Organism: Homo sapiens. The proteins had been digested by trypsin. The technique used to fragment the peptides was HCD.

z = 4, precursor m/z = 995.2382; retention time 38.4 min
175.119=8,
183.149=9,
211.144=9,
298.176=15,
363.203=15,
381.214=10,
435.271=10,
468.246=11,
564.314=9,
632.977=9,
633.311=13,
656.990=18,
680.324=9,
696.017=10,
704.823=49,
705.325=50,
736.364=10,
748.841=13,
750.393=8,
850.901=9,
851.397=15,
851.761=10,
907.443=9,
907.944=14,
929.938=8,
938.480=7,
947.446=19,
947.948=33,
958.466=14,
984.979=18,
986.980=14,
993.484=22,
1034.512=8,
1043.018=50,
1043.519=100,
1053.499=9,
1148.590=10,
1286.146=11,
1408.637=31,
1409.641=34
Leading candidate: YAKEGREFDYVINDLTAVPISTSPEEDSTWEFLR [highly likely]
Elemental formula: C179H265N43O60
Backbone bonds with an ion: 13 of 33
Protein: Spermine synthase (SMS, P52788)
Residues: 263-296
Taxon: Homo sapiens
Order not fixed by the main ion series: Y1-K3, E4-I12, N13-D14, T16-A17, P19-S23, P24-E26, S28-T29, F32-L33
Annotated peaks:
175.119=8 "y1",
183.149=9 "unassigned",
211.144=9 "unassigned",
298.176=15 "int(PIS)",
363.203=15 "b3",
381.214=10 "unassigned",
435.271=10 "y3",
468.246=11 "unassigned",
564.314=9 "y4",
632.977=9 "unassigned",
633.311=13 "unassigned",
656.990=18 "unassigned",
680.324=9 "unassigned",
696.017=10 "unassigned",
704.823=49 "y11^2+",
705.325=50 "y11^2+ M+1",
736.364=10 "b12^2+",
748.841=13 "unassigned",
750.393=8 "y5",
850.901=9 "b14^2+",
851.397=15 "b14^2+ M+1",
851.761=10 "unassigned",
907.443=9 "b15^2+",
907.944=14 "b15^2+ M+1",
929.938=8 "unassigned",
938.480=7 "y7",
947.446=19 "y16^2+",
947.948=33 "y16^2+ M+1",
958.466=14 "unassigned",
984.979=18 "b17-NH3^2+",
986.980=14 "unassigned",
993.484=22 "b17^2+",
1034.512=8 "b18-NH3^2+",
1043.018=50 "b18^2+",
1043.519=100 "b18^2+ M+1",
1053.499=9 "y8",
1148.590=10 "unassigned",
1286.146=11 "unassigned",
1408.637=31 "y11",
1409.641=34 "y11 M+1"